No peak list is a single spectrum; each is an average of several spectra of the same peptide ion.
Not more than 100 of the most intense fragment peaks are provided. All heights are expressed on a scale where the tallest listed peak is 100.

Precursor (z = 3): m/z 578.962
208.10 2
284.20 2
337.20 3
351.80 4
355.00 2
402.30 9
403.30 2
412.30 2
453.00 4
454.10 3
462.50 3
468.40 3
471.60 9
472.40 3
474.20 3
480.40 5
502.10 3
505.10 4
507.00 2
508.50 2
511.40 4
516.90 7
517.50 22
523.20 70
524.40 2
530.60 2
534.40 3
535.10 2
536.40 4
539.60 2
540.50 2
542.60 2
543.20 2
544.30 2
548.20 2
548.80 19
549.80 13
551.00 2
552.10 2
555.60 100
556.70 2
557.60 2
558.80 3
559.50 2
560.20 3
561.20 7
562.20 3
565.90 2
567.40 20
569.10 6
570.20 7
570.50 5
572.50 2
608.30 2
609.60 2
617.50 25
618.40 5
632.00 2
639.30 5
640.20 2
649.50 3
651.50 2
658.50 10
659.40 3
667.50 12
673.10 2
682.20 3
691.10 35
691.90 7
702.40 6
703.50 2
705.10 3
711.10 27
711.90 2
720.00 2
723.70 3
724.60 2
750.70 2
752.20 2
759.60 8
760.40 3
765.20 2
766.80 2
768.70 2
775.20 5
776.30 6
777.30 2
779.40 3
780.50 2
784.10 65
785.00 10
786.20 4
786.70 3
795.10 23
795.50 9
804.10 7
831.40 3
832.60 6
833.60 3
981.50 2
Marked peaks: 402.30 [y4], 702.40 [y7], 831.40 [y8], 548.80 [y10^2+], 617.50 [y11^2+], 691.10 [y12^2+], 784.10 [y13^2+], 523.20 [y13^3+], 555.60 [y14^3+], 639.30 [b5], 776.30 [b6], 667.50 [b11^2+], 759.60 [b13^2+], 795.10 [b14^2+], 658.50 [b11-18^2+], 471.60 [y9-18^2+ or y9-17^2+], 517.50 [b8^2+ or y5], 403.30 [y4 isotope], 640.20 [b5 isotope], 703.50 [y7 isotope], 777.30 [b6 isotope]
Possible sequences:
* APWFHHQEGKDIAAK [0.99]
Elemental formula: C80H115N23O21
Monoisotopic mass: 1733.8638 Da
Bond coverage: 11 of 14
Protein's organism: Escherichia coli

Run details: Source species: Escherichia coli. Note that fragmentation was by CID. The fragment scans are low resolution (about ±0.5 m/z).